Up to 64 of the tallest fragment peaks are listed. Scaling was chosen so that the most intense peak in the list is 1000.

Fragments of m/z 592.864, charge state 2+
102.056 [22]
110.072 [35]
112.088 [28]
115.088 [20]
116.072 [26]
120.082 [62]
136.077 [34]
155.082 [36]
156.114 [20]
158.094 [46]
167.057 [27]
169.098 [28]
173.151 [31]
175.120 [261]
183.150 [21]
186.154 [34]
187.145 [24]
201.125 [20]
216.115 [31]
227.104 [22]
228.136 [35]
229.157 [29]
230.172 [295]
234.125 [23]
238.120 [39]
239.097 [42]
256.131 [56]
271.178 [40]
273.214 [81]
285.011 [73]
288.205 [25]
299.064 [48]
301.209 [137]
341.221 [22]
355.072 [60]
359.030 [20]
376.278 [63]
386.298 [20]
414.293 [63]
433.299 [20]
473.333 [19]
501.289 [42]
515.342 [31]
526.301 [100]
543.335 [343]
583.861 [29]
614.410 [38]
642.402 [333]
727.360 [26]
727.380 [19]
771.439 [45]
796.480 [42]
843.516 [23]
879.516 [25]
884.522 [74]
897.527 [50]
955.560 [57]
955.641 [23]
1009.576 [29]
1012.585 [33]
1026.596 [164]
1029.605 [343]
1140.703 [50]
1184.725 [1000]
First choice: [TMT6plex]-ALLDPGTLR (0.65); else [TMT6plex]-ALEVPGTIR (0.10)
Another sequence also explains some of the peaks.
Observed mass: 1183.713 Da
Fragment assignments (top candidate): 1184.73 (precursor), 543.34 (y5), 642.40 (b4), 230.17 (tag ion), 175.12 (y1), 301.21 (b1), 526.30 (y5-NH3), 273.21 (a1), 884.52 (y8), 414.29 (b2), 256.13 (PGT internal), 897.53 (b7), 158.09 (y1-NH3), 771.44 (y7), 796.48 (b6), 271.18 (y2-NH3), 238.12 (PGT-H2O internal), 614.41 (a4), 583.86 (precursor-H2O++), 112.09 (imm R-NH3), 288.21 (y2), 879.52 (b7-H2O), 386.30 (a2)

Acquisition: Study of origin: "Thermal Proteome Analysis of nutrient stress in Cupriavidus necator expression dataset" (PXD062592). Source species: Cupriavidus necator H16. Conditions of this sample: strain: H16; material: cells. The sample was digested using trypsin. Instrument: Q Exactive. These are deconvoluted peaks, so an ion of higher charge, the precursor included, can appear at its 1+ m/z.